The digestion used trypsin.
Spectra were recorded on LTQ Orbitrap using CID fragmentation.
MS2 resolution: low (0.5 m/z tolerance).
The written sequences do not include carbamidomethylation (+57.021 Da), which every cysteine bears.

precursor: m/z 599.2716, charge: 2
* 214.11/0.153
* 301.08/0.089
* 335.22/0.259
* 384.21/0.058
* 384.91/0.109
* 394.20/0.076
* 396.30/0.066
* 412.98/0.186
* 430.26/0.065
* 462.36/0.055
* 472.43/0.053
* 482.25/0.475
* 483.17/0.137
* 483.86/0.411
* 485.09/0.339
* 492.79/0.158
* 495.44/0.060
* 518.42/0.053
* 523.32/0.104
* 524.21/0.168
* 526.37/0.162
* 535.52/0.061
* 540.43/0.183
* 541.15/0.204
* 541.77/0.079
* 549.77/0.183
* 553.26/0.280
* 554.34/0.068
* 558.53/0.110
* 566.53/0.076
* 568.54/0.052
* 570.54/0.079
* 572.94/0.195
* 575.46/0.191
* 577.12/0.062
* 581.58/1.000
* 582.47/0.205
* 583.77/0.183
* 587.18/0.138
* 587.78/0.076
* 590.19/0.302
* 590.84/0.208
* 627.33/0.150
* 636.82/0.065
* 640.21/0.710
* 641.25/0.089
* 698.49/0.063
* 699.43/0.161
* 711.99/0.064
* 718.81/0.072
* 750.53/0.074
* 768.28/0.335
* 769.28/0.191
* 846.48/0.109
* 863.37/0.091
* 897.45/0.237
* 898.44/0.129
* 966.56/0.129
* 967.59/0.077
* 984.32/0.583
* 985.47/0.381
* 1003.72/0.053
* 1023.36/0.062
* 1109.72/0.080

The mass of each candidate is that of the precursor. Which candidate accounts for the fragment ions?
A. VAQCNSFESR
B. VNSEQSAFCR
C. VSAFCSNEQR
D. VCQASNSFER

B = VNSEQSAFCR.

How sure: secure, 99%
Annotation: 640.21 [y5]; 984.32 [y8]; 482.25 [y3]; 483.86 [y8-H2O++]; 985.47 [y8 iso1]; 768.28 [y6]; 590.19 [precursor-H2O++]; 553.26 [y4]; 335.22 [y2]; 897.45 [y7]; 769.28 [y6 iso1]; 412.98 [b4-NH3]; 549.77 [y9++]; 699.43 [b7-NH3]; 492.79 [y8++]; 214.11 [b2]; 627.33 [b6-H2O]; 483.17 [y3 iso1]; 898.44 [y7 iso1]; 384.91 [y6++]; 846.48 [b8-NH3]; 863.37 [b8]; 641.25 [y5 iso1]; 301.08 [b3]; 750.53 [y6-H2O]; 554.34 [y4 iso1]; 430.26 [b4]; 698.49 [b7-H2O]; 1023.36 [b9]